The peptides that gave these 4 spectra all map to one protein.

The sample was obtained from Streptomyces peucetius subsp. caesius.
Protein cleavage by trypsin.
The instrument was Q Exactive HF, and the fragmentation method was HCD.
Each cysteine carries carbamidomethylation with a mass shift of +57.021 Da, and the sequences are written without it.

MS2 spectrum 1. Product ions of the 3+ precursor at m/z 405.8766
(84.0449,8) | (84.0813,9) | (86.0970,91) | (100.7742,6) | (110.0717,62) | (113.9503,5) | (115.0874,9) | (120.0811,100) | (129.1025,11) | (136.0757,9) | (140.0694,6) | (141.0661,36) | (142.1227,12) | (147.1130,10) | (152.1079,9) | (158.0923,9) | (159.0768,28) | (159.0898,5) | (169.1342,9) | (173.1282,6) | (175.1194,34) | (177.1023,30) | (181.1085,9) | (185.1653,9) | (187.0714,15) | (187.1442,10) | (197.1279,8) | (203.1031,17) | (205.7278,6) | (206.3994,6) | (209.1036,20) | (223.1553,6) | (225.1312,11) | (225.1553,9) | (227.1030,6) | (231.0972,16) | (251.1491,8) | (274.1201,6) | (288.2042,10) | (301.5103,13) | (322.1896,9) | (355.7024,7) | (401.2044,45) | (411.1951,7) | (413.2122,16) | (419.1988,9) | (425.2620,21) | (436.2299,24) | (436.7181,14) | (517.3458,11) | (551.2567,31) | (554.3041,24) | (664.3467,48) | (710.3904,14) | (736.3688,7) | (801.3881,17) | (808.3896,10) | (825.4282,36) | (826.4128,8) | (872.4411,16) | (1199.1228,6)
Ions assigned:
175.1194,y(1) +R
322.1896,y(2) +F
436.2299,y(3) +N
551.2567,y(4) +D
664.3467,y(5) +L
801.3881,y(6) +H
401.2044,y(6)++
872.4411,y(7) +A
436.7181,y(7)++
158.0923,y(1)-NH3
419.1988,y(3)-NH3
197.1279,b(2)-H2O
187.1442,a(2)
181.1085,int(AH-CO)
203.1031,int(TE-CO)
209.1036,int(AH)
223.1553,int(HL-CO)
231.0972,int(TE)
251.1491,int(HL)
84.0449,imm. E-H2O
86.0970,imm. L/I
110.0717,imm. H
120.0811,imm. F
Top hit: LTEAHLDNFR
Reliability: very strong, 99%

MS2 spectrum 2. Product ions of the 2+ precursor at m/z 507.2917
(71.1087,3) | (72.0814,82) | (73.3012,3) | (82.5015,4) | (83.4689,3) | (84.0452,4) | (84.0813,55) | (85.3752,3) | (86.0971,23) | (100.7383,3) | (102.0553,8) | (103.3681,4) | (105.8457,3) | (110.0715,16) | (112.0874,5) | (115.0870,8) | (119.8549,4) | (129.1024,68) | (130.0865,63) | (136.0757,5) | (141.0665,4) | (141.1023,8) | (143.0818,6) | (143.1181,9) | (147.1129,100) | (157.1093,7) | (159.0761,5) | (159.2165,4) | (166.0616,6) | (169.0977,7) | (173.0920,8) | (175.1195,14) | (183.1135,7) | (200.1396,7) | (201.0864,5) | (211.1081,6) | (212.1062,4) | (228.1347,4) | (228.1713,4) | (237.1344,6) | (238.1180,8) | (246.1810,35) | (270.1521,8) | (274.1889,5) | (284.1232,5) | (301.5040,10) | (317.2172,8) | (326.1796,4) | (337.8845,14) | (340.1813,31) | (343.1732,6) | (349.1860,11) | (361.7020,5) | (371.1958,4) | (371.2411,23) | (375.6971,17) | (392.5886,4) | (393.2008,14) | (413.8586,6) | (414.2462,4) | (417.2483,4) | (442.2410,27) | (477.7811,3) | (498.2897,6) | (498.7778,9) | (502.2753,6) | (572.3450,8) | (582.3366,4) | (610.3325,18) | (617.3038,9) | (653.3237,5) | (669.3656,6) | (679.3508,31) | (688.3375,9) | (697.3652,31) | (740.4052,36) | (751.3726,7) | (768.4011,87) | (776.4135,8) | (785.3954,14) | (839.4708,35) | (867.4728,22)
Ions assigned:
147.1129,y(1) +K
246.1810,y(2) +V
317.2172,y(3) +A
572.3450,y(6) +PAS
343.1732,b(3) +RGE
442.2410,b(4) +V
270.1521,b(5)++ +P
610.3325,b(6) +A
697.3652,b(7) +S
349.1860,b(7)++
768.4011,b(8) +A
867.4728,b(9) +V
129.1024,y(1)-H2O
130.0865,y(1)-NH3
228.1713,y(2)-H2O
839.4708,y(9)-H2O
679.3508,b(7)-H2O
340.1813,b(7)-H2O++
751.3726,b(8)-NH3
375.6971,b(8)-H2O++
414.2462,a(4)
582.3366,a(6)
669.3656,a(7)
740.4052,a(8)
498.2897,precursor-H2O++
498.7778,precursor-NH3++
141.0665,int(AS-H2O)
141.1023,int(PA-CO)
159.0761,int(AS)
169.0977,int(PA)
72.0814,imm. V
84.0452,imm. E-H2O
84.0813,imm. K-NH3
102.0553,imm. E
112.0874,imm. R-NH3
Top hit: RGEVPASAVK
Reliability: very strong, 99%

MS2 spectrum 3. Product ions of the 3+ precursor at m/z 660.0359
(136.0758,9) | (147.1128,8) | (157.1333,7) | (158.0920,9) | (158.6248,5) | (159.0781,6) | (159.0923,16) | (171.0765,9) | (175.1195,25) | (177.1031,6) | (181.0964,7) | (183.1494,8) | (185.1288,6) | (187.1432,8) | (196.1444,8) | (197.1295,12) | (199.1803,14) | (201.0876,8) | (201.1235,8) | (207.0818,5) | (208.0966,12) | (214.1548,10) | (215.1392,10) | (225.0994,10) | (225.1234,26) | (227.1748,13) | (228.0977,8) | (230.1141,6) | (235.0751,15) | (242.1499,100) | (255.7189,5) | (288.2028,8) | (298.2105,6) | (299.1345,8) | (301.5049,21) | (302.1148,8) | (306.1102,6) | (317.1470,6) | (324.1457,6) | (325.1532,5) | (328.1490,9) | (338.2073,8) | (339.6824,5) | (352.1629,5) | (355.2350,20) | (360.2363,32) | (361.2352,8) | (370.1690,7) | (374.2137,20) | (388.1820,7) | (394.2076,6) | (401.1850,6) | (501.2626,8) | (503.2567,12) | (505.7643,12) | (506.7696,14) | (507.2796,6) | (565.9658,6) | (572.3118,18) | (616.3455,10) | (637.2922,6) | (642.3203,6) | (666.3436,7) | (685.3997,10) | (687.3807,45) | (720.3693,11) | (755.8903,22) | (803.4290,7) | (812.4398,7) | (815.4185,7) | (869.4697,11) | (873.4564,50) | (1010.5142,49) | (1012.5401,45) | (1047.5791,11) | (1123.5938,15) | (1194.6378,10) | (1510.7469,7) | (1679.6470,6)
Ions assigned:
175.1195,y(1) +R
374.2137,y(3) +AQ
503.2567,y(4) +E
616.3455,y(5) +L
687.3807,y(6) +A
873.4564,y(7) +W
1010.5142,y(8) +H
505.7643,y(8)++
1123.5938,y(9) +I
1194.6378,y(10) +A
720.3693,y(13)++ +SGT
1510.7469,y(14) +A
755.8903,y(14)++
812.4398,y(15)++ +L
242.1499,b(2) +LQ
355.2350,b(3) +L
158.0920,y(1)-NH3
803.4290,y(15)-H2O++
225.1234,b(2)-NH3
338.2073,b(3)-NH3
214.1548,a(2)
157.1333,int(LA-CO)
159.0781,int(AS)
185.1288,int(LA)
199.1803,int(LL-CO)
201.0876,int(EA)
227.1748,int(LL)
230.1141,int(GTA)
298.2105,int(LLA)
317.1470,int(ASGT)
324.1457,int(HW)
159.0923,imm. W
Top hit: LQLLASGTAIHWALEAQR
Reliability: very strong, 99%

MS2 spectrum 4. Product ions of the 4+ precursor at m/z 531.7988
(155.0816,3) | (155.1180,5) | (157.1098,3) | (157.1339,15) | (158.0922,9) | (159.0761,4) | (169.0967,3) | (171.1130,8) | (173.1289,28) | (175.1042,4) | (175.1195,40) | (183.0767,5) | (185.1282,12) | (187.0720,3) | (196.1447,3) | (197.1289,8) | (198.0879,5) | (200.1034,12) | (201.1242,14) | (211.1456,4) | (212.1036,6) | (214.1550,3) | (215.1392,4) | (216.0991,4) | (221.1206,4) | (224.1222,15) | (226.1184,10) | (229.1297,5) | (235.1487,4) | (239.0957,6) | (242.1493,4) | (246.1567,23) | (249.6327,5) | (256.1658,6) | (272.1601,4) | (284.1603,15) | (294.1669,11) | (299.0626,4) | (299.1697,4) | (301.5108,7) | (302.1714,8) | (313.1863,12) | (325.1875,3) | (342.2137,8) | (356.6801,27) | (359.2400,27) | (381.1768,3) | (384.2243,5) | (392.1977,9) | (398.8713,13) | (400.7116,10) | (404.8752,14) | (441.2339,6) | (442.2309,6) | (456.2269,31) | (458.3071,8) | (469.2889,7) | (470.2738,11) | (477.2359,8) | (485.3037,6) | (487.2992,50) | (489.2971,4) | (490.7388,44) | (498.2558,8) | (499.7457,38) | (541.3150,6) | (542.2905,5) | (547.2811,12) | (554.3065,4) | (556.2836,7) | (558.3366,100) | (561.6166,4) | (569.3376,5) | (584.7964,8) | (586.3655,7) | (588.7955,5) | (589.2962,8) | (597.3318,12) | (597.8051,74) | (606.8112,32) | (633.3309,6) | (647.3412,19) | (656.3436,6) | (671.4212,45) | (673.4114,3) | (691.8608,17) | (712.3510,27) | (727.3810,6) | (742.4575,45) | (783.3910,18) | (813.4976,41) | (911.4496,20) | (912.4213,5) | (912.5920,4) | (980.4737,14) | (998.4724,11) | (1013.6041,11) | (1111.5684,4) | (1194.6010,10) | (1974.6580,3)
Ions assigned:
175.1195,y(1) +R
246.1567,y(2) +A
359.2400,y(3) +L
487.2992,y(4) +Q
558.3366,y(5) +A
671.4212,y(6) +L
742.4575,y(7) +A
813.4976,y(8) +A
1013.6041,y(10) +TV
294.1669,b(2) +RH
441.2339,b(3) +F
221.1206,b(3)++
498.2558,b(4) +G
249.6327,b(4)++
597.3318,b(5) +V
299.1697,b(5)++
712.3510,b(6) +D
356.6801,b(6)++
783.3910,b(7) +A
392.1977,b(7)++
911.4496,b(8) +Q
456.2269,b(8)++
998.4724,b(9) +S
499.7457,b(9)++
1111.5684,b(10) +I
556.2836,b(10)++
606.8112,b(11)++ +T
404.8752,b(11)+++
656.3436,b(12)++ +V
691.8608,b(13)++ +A
727.3810,b(14)++ +A
157.1098,y(1)-H2O
158.0922,y(1)-NH3
229.1297,y(2)-NH3
342.2137,y(3)-NH3
469.2889,y(4)-H2O
470.2738,y(4)-NH3
541.3150,y(5)-NH3
980.4737,b(9)-H2O
490.7388,b(9)-H2O++
547.2811,b(10)-H2O++
1194.6010,b(11)-H2O
597.8051,b(11)-H2O++
647.3412,b(12)-H2O++
157.1339,int(AL-CO)
159.0761,int(DA-CO)
171.1130,int(VA)
173.1289,int(SI-CO)
185.1282,int(AL)
187.0720,int(DA)
197.1289,int(IT-H2O)
198.0879,int(QS-H2O)
200.1034,int(AQ)
201.1242,int(SI)
214.1550,int(QL-CO)
215.1392,int(IT)
216.0991,int(QS)
242.1493,int(QL)
256.1658,int(AAL)
272.1601,int(TVA)
284.1603,int(SIT-H2O)
302.1714,int(SIT)
313.1863,int(LAQ)
384.2243,int(ALAQ)
Top hit: RHFGVDAQSITVAALAQLAR
Reliability: very strong, 99%

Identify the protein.
Pyruvate dehydrogenase E1 component (aceE, A0ABY6I4F2).

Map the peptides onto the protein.
LTEAHLDNFR (164-173), LQLLASGTAIHWALEAQR (741-758), RHFGVDAQSITVAALAQLAR (852-871), RGEVPASAVK (872-881).

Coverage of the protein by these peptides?
58 of 889 residues (7%).